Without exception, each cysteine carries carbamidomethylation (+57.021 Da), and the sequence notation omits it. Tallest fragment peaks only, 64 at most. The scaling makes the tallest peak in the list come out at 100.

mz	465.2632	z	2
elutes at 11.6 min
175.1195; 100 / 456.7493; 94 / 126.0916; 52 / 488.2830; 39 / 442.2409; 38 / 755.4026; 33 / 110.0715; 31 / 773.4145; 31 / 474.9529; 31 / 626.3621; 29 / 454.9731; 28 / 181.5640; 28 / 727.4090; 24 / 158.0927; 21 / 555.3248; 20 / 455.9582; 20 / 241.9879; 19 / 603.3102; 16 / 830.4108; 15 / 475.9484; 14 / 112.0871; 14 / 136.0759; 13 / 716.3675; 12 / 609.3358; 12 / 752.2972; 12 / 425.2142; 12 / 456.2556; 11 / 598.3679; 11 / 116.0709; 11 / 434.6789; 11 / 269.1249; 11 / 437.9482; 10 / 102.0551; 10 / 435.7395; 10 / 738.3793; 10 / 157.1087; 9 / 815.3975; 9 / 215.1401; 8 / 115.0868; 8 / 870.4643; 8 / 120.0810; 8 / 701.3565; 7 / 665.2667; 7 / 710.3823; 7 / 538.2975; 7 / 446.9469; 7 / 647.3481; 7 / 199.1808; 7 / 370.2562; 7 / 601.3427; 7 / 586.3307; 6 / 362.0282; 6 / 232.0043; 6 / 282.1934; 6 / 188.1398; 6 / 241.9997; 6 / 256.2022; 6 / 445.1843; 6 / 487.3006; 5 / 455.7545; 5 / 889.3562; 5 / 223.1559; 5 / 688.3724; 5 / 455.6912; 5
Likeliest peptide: RK[Acetyl]DLAER
Reliability: 0.99
Elemental formula: C38H68N14O13
Theoretical neutral mass: 928.5090 Da
Mass error: +3.0 ppm
Explained intensity: 57%
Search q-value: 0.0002
Source protein: Structural maintenance of chromosomes protein 3 (SMC3, P47037)
Position in protein: 1009-1015
Residues the ladder does not order: none
Peaks accounted for: 175.1195: y1, 456.7493: prec-NH3++, 126.0916: immonium K(ac)-NH3, 488.2830: y4, 442.2409: b3, 755.4026: b6, 773.4145: y6, 626.3621: b5, 727.4090: a6, 158.0927: y1-NH3, 555.3248: b4, 603.3102: y5, 112.0871: immonium R-NH3, 609.3358: b5-NH3, 425.2142: b3-NH3, 456.2556: prec-H2O++, 598.3679: a5, 102.0551: immonium E, 738.3793: b6-NH3, 157.1087: y1-H2O, 538.2975: b4-NH3

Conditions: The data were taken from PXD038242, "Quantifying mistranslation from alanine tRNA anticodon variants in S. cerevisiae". organism=Saccharomyces cerevisiae. Sample details: material: cells; medium: medium lacking leucine and uracil. Digest: trypsin. Which instrument and fragmentation? Orbitrap Eclipse and HCD.